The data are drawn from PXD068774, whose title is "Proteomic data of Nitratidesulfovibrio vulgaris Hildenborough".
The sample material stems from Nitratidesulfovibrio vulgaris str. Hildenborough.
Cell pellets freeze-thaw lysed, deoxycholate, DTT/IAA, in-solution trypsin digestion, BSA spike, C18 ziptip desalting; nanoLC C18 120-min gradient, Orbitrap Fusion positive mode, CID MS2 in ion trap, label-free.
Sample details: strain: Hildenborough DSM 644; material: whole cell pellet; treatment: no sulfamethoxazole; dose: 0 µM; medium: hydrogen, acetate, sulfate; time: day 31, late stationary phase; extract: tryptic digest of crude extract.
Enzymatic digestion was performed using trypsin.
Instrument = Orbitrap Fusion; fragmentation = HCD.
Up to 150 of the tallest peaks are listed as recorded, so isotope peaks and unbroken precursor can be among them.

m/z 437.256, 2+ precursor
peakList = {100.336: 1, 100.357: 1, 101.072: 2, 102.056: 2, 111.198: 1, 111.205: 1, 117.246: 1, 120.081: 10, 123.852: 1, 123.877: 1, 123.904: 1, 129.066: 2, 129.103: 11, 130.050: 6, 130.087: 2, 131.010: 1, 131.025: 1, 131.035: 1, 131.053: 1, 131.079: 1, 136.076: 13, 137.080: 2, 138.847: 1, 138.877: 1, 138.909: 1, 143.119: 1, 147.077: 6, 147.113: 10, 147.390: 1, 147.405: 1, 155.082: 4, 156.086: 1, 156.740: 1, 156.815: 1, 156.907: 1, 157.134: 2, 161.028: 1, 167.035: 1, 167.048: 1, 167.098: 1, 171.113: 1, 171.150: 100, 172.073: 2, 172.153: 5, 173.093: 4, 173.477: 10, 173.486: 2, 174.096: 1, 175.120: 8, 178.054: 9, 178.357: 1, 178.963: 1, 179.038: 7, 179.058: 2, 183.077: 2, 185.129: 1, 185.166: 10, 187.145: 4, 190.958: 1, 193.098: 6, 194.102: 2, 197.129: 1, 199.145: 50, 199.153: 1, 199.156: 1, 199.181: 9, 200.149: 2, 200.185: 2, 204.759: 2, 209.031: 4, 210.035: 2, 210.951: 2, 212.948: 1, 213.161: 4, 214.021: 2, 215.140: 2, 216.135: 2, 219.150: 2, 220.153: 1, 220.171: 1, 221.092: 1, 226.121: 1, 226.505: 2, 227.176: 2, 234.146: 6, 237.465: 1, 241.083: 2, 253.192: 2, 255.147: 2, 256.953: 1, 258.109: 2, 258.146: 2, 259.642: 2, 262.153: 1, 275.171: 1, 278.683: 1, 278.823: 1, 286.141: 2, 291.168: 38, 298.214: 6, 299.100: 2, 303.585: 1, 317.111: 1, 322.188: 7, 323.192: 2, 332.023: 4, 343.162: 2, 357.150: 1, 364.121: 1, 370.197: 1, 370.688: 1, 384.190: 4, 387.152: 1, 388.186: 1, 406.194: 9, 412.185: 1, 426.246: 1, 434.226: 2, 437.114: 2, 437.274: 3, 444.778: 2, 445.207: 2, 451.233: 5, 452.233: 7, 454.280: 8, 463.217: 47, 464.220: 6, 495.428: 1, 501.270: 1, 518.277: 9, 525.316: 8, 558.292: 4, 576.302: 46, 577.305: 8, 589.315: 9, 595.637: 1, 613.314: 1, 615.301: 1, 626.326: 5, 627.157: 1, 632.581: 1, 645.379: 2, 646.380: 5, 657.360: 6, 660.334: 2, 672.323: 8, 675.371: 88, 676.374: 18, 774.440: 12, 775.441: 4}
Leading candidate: VVVLGDGSK, almost certain
PTMs: none | Molecular formula: C38H68N10O13 | Calculated monoisotopic mass: 872.4967 Da | Backbone bonds with an ion: 8 of 8 | From protein: Cytochrome c oxidase subunit 2 (DVU_1812, Q72B26) | Residues: 241-249 | Organism: Nitratidesulfovibrio vulgaris | Observed mass: 872.497 Da | Order not fixed by the main ion series: none
Annotated peaks: 129.103 y1-H2O; 130.087 y1-NH3; 143.119 internal LG-CO; 147.113 y1; 171.113 internal LG; 171.150 a2; 172.153 a2 iso1; 185.166 internal VL-CO; 199.145 b2; 213.161 internal VL; 216.135 y2-H2O; 234.146 y2; 286.141 internal LGD; 291.168 y3; 298.214 b3; 317.111 internal GDGS; 343.162 internal LGDG; 388.186 y4-H2O; 406.194 y4; 445.207 y5-H2O; 463.217 y5; 464.220 y5 iso1; 558.292 y6-H2O; 576.302 y6; 577.305 y6 iso1; 657.360 y7-H2O; 675.371 y7; 676.374 y7 iso1; 774.440 y8; 775.441 y8 iso1